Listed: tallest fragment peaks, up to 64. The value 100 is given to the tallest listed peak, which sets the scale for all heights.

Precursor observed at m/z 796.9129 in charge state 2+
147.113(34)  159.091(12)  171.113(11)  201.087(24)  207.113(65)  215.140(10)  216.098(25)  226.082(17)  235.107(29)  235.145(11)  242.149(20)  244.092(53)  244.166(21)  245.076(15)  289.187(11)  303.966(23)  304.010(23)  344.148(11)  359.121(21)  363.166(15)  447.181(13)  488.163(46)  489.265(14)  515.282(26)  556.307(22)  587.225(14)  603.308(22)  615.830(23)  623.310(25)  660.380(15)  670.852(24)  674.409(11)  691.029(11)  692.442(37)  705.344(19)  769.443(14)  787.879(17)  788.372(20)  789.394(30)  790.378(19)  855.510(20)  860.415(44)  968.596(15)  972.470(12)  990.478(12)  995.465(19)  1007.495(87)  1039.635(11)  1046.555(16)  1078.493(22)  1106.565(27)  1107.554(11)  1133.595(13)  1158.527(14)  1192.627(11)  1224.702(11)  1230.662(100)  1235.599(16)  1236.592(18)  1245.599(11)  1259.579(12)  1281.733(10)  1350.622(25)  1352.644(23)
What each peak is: {"y1 +K": 147.113, "y6": 674.409, "y10": 1046.555, "y11 +S": 1133.595, "y12 +P": 1230.662, "y12^2+": 615.830, "b2 +SF": 235.107, "b3 +Q": 363.166, "y10-NH3^2+": 515.282, "y13-H2O^2+": 670.852, "a2": 207.113}
Sequence: SFQPSGESVTLELAK - 90%
PTMs: none
Formula: C70H113N17O25
Monoisotopic mass: 1591.8094 Da
Error: +1.2 ppm
Matched intensity: 25%
Cleavages seen: 6 of 14
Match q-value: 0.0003
Protein's organism: Bos taurus
Observed mass: 1591.811 Da
Likely also present: NEDEVFAWNNEVK, charge 2, m/z 797.36; its peaks: b2 244.092, b3 359.121, b4 488.163, y4 489.265, y5 603.308, y8 1007.495, y9 1106.565, y10 1235.599, y11 1350.622

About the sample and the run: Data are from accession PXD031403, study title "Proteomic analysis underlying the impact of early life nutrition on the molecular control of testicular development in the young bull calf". This one is from Bos taurus. Experimental condition: material: testes parenchyma. The protein sample was treated with trypsin for digestion. Spectra were acquired by HCD fragmentation; the instrument was Q Exactive.